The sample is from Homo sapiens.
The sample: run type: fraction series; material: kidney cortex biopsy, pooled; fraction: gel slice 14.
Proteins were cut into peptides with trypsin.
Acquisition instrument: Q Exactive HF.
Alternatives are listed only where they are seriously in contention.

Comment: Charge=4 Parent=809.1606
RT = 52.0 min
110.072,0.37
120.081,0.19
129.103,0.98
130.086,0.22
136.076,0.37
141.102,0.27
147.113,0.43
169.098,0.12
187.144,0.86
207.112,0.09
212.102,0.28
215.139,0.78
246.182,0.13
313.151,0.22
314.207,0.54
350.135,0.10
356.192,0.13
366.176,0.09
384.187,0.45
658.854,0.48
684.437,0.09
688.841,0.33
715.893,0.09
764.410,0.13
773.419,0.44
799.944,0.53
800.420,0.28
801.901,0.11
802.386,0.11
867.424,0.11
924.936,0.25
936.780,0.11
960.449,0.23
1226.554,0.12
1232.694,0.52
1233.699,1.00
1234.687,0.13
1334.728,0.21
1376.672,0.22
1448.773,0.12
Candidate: TLVIKEVSSEDIADMHSNLSNYHQYIVK 0.90
Modified residues: none; Calculated monoisotopic mass: 3232.6074 Da; Protein match: Phosphatidylinositol 5-phosphate 4-kinase type-2 gamma (PIP4K2C, Q8TBX8); Position in protein: 148-175; Order not shown by the fragments: T1-L2, I4-E6, V7-I12, H16-I26
Assigned peaks:
110.072,0.37 (imm H)
120.081,0.19 (?)
129.103,0.98 (y1-H2O)
130.086,0.22 (y1-NH3)
136.076,0.37 (imm Y)
141.102,0.27 (?)
147.113,0.43 (y1)
169.098,0.12 (?)
187.144,0.86 (a2)
207.112,0.09 (?)
212.102,0.28 (?)
215.139,0.78 (b2)
246.182,0.13 (y2)
313.151,0.22 (?)
314.207,0.54 (b3)
350.135,0.10 (?)
356.192,0.13 (?)
366.176,0.09 (?)
384.187,0.45 (?)
658.854,0.48 (?)
684.437,0.09 (b6)
688.841,0.33 (?)
715.893,0.09 (?)
764.410,0.13 (?)
773.419,0.44 (?)
799.944,0.53 (?)
800.420,0.28 (?)
801.901,0.11 (y13(2+))
802.386,0.11 (?)
867.424,0.11 (y14(2+))
924.936,0.25 (y15(2+))
936.780,0.11 (?)
960.449,0.23 (y16(2+))
1226.554,0.12 (?)
1232.694,0.52 (?)
1233.699,1.00 (?)
1234.687,0.13 (?)
1334.728,0.21 (?)
1376.672,0.22 (?)
1448.773,0.12 (?)